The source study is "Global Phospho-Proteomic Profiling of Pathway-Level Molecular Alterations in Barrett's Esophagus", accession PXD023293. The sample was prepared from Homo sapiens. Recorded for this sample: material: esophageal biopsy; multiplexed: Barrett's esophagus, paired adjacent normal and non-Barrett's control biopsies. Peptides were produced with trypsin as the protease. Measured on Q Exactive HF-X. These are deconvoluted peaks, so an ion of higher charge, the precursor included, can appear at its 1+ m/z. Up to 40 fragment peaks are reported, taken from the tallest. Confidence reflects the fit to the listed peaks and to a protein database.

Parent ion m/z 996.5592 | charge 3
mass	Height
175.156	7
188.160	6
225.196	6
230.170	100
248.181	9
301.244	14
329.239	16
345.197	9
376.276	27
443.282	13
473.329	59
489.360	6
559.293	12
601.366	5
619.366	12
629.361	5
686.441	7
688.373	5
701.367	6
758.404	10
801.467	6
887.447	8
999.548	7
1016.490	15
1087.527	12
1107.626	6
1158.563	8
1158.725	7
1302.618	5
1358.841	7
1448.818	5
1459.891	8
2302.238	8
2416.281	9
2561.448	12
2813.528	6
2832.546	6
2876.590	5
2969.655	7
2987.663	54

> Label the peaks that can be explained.
376.276 = y(1), 473.329 = y(2), 686.441 = y(4), 801.467 = y(5), 1158.725 = y(6), 1358.841 = y(8), 1459.891 = y(9), 329.239 = b(1), 443.282 = b(2), 629.361 = b(3), 758.404 = b(4), 887.447 = b(5), 1016.490 = b(6), 1087.527 = b(7), 1158.563 = b(8), 1302.618 = b(10), 2302.238 = b(17), 2416.281 = b(18), 301.244 = a(1), 601.366 = a(3), 2987.663 = parent, 230.170 = whole tag

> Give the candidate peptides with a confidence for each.
[+229.1629]-VNWEEEAASGLLTSLK[+229.1629]DNVPK[+229.1629]
Posterior probability: 99%

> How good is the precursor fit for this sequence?
Theory gives m/z 996.5601; the error is then -0.9 ppm.